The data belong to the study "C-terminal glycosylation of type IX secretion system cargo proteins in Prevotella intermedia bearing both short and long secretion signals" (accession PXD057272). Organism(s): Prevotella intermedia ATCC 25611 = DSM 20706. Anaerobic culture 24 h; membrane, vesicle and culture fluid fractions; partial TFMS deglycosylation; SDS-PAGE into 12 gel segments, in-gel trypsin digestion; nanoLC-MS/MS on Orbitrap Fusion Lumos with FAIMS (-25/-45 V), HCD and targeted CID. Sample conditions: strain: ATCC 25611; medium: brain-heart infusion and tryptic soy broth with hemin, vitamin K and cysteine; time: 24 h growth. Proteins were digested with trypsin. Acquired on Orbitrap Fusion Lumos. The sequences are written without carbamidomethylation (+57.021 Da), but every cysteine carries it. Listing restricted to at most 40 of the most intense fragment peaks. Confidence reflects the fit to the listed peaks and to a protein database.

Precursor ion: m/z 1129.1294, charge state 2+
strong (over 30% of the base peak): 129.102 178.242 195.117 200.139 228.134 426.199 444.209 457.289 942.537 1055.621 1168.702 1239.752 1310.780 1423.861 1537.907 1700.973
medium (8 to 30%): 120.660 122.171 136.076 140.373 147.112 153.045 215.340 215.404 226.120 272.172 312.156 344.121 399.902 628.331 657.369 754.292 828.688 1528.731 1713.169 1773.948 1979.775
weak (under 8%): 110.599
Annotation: 136.076 (Y immonium), 200.139 (a2), 228.134 (b2), 272.172 (y2), 426.199 (b4-H2O), 444.209 (b4), 457.289 (y4), 657.369 (y6), 942.537 (y9), 1055.621 (y10), 1168.702 (y11), 1239.752 (y12), 1310.780 (y13), 1423.861 (y14), 1537.907 (y15), 1700.973 (y16)
Top candidate: NIDTIYNLAALLSVVAEGKPR, 99%
Mods: none
Calculated monoisotopic mass: 2256.2478 Da
Precursor mass error: -1.6 ppm
Matched intensity: 58%
Precursor neutral mass: 2256.244 Da